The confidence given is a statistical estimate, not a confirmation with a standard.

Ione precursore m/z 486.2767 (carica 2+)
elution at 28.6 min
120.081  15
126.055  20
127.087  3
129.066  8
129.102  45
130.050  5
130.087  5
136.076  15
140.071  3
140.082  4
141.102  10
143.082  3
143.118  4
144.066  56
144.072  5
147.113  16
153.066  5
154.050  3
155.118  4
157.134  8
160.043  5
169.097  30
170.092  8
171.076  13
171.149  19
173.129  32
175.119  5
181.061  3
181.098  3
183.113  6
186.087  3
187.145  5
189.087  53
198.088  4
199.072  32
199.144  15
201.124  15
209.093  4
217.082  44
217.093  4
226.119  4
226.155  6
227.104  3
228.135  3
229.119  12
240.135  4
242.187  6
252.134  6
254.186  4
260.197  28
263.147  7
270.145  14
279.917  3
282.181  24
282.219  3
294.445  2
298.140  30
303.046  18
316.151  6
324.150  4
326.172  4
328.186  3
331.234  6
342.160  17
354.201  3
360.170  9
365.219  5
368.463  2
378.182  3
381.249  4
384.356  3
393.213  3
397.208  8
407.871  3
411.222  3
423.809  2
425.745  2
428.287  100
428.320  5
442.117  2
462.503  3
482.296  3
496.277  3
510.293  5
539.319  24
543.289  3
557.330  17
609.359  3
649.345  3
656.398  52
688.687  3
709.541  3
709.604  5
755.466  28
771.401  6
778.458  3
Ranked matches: {"DTVVEPALK": "firm, 99%"}
PTMs: none
Chemical formula: C43H74N10O15
Precursor error: +5.5 ppm
Matched intensity: 63%
Bonds covered: 7 of 8
From protein: Villin-1 (VIL1, P09327)
Taxon: Homo sapiens
Observed mass: 970.539 Da
Peptide ends: one end was not made by the enzyme
Residues whose order the peaks leave open: D1-T2
Matched peaks:
* 129.102 = y1-H2O
* 130.087 = y1-NH3
* 141.102 = PA-CO internal
* 147.113 = y1
* 169.097 = PA internal
* 171.149 = VV-CO internal
* 173.129 = TV-CO internal
* 183.113 = TV-H2O internal
* 189.087 = a2
* 199.072 = b2-H2O
* 199.144 = VV internal
* 201.124 = TV internal
* 209.093 = EP-H2O internal
* 217.082 = b2
* 227.104 = EP internal
* 229.119 = VE internal
* 242.187 = y2-H2O
* 260.197 = y2
* 282.181 = PAL internal
* 298.140 = b3-H2O
* 316.151 = b3
* 326.172 = VEP internal
* 328.186 = VVE internal
* 331.234 = y3
* 397.208 = b4-H2O
* 411.222 = EPAL internal
* 428.287 = y4
* 539.319 = y5-H2O
* 557.330 = y5
* 656.398 = y6
* 755.466 = y7

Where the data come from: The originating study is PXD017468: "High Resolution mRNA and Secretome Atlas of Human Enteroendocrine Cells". Sample from Homo sapiens. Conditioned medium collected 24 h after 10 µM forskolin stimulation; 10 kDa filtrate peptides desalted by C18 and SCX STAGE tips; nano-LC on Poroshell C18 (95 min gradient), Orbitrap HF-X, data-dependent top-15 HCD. enzyme=trypsin. Which fragmentation method? HCD.